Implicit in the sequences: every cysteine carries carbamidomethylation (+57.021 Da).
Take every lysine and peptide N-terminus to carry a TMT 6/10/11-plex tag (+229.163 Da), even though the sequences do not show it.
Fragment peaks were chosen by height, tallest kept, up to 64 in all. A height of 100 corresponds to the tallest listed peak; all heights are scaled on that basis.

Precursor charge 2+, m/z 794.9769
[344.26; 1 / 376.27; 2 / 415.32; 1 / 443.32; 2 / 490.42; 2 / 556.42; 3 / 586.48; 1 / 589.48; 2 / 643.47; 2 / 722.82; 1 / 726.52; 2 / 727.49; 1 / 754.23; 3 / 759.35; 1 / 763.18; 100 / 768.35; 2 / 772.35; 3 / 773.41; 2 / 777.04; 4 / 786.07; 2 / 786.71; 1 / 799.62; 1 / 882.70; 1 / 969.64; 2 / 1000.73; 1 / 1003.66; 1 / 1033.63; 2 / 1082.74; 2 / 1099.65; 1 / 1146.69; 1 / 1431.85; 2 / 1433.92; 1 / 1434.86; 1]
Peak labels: 376.27 -> y1 +K; 1033.63 -> y7; 344.26 -> b1 +N; 443.32 -> b2 +V; 556.42 -> b3 +L; 643.47 -> b4 +S; 1099.65 -> b8; 772.35 -> b5-18; 786.07 -> parent-18^2
Proposed sequence: NVLSM[Oxidation]PIVNK
Reliability: 99%
Alternative assignments: n/a
Chemical formula: C65[13C]8H127N15[15N]2O19S | Theoretical neutral mass: 1587.9424 Da | Cleavages seen: 6 of 9 | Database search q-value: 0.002 | Neutral mass: 1587.939 Da

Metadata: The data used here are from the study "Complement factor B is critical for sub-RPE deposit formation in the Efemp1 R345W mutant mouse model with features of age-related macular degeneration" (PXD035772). Material from Mus musculus was analysed. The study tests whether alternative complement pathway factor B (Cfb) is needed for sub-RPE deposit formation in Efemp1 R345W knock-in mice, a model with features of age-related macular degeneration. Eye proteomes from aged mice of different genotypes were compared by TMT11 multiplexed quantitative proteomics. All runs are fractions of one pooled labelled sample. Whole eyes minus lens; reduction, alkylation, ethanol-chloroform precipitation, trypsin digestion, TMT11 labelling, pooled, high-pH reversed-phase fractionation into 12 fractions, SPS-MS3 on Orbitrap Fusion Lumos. The proteins were cleaved with trypsin. Mass spectrometer Orbitrap Fusion Lumos, fragmentation CID. Fragment m/z values are accurate only to about 0.5.